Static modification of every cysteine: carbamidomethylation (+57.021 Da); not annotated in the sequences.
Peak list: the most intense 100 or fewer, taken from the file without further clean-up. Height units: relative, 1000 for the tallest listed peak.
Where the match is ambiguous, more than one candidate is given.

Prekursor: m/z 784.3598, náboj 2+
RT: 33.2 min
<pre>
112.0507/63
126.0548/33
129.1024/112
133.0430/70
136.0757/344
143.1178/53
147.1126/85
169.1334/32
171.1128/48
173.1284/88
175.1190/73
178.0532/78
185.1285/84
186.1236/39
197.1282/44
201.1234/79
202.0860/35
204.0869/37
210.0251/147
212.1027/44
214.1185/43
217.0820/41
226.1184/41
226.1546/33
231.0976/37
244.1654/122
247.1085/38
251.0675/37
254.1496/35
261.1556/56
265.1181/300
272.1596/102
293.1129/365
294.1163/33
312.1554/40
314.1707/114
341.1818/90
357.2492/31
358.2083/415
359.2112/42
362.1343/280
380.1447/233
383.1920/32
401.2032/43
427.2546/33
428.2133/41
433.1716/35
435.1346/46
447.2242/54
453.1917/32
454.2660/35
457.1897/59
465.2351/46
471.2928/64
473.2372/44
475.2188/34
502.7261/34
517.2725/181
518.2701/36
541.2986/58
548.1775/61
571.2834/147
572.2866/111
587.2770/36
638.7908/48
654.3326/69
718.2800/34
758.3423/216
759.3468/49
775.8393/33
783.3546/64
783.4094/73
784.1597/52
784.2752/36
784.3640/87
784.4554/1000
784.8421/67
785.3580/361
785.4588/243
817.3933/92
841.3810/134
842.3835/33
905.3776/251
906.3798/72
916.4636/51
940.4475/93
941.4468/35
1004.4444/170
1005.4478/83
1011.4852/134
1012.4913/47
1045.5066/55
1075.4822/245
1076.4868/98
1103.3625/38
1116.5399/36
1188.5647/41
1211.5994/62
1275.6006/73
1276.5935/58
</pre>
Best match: YESIAVM[+15.9949]GNNDPNK
Match confidence: 0.99
Alternative assignments: nothing close
Mods: oxidation on M7
Formula: C65H102N18O25S
Monoisotopic mass: 1566.6984 Da
Bond coverage: 11 of 13
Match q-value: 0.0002
Protein's organism: Porites lobata
Identified fragments: y1-H2O at 129.1024, imm. Y at 136.0757, int(AV-CO) at 143.1178, y1 at 147.1126, int(AV) at 171.1128, int(SI-CO) at 173.1284, int(IA) at 185.1285, int(SI) at 201.1234, int(PN) at 212.1027, int(ES) at 217.0820, int(VM[+15.9949]) at 247.1085, int(SIA-H2O) at 254.1496, y2 at 261.1556, a2 at 265.1181, int(SIA) at 272.1596, b2 at 293.1129, b2 iso1 at 294.1163, y3-NH3 at 341.1818, y3 at 358.2083, y3 iso1 at 359.2112, b3-H2O at 362.1343, b3 at 380.1447, int(ESIA) at 401.2032, y8++ at 453.1917, y4 at 473.2372, b4-H2O at 475.2188, y9++ at 502.7261, y5 at 587.2770, y7 at 758.3423, y7 iso1 at 759.3468, precursor-NH3++ at 775.8393, y8-CH4SO at 841.3810, y8-CH4SO iso1 at 842.3835, y8 at 905.3776, y8 iso1 at 906.3798, y9-CH4SO at 940.4475, y9-CH4SO iso1 at 941.4468, y9 at 1004.4444, y9 iso1 at 1005.4478, y10-CH4SO at 1011.4852, y10-CH4SO iso1 at 1012.4913, y10 at 1075.4822, y10 iso1 at 1076.4868, y11 at 1188.5647, y12-CH4SO at 1211.5994, y12 at 1275.6006, y12 iso1 at 1276.5935

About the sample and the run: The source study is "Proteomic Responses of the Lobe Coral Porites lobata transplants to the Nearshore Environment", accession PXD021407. The biological material was derived from Porites lobata. Experimental condition: material: coral fragment; extract: host S9 post-mitochondrial protein fraction, tryptic digest. Protease for the digest: trypsin. Run on Q Exactive, fragmented with HCD.